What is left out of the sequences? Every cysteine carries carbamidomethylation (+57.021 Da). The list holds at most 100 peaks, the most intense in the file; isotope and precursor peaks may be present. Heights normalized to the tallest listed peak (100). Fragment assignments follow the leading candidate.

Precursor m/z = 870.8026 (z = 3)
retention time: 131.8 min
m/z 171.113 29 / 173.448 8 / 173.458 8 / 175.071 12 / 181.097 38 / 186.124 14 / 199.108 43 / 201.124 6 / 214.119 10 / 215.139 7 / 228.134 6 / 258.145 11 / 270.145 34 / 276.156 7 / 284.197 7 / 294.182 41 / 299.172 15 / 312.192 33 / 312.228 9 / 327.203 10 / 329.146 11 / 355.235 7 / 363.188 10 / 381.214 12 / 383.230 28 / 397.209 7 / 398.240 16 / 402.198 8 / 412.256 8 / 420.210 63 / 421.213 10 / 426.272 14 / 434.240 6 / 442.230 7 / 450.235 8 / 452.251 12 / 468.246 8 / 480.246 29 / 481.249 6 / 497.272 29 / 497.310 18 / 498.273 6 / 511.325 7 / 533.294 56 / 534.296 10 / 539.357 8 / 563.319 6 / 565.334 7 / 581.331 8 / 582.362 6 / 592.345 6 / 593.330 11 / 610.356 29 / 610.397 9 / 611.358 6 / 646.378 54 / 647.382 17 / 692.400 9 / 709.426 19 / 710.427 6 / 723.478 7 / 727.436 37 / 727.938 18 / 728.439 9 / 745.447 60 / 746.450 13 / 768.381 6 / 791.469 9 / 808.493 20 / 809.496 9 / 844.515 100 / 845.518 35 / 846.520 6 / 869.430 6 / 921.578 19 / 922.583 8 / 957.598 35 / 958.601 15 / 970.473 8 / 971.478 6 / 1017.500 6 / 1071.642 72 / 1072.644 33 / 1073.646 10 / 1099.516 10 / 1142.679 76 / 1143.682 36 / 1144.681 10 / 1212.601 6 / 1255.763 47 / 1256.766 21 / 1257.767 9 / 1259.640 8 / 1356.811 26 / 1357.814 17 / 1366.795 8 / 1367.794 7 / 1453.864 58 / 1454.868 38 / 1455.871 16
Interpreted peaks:
186.124 → a2
199.108 → y3^2
214.119 → b2
329.146 → b3
397.209 → y3
442.230 → b4
768.381 → y6
970.473 → y8
971.478 → y8 isotope
1099.516 → y9
1212.601 → y10
Candidate sequences:
1) NVDLFSLKPASILIETTEELSYK, 90%
Formula: C119H192N26O39
Theoretical neutral mass: 2609.3840 Da
Matched intensity: 7%
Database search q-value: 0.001
Organism: Fusobacterium nucleatum
Precursor neutral mass: 2609.386 Da
Residues whose order the peaks leave open: N1-V2, F5-L13, E18-L20, S21-K23
Likely also present: SSIPTLANIVVIIGSEK/2 at m/z 871.01, with b2 175.071, y2 276.156, y3 363.188, y4 420.210, y5 533.294, y6 646.378, y7 745.447, y8 844.515, y9 957.598, y10 1071.642, y11 1142.679, y12 1255.763, y13 1356.811, y14 1453.864

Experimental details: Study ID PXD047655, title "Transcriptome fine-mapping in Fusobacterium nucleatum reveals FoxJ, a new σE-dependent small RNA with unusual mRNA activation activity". The sample is from Fusobacterium nucleatum subsp. nucleatum ATCC 23726. Conditions of this sample: strain: ATCC 23726; material: cells; genome: NZ_CP028109.1. Enzyme used for proteolysis: trypsin. Precursors were fragmented using HCD; instrument: Orbitrap Fusion.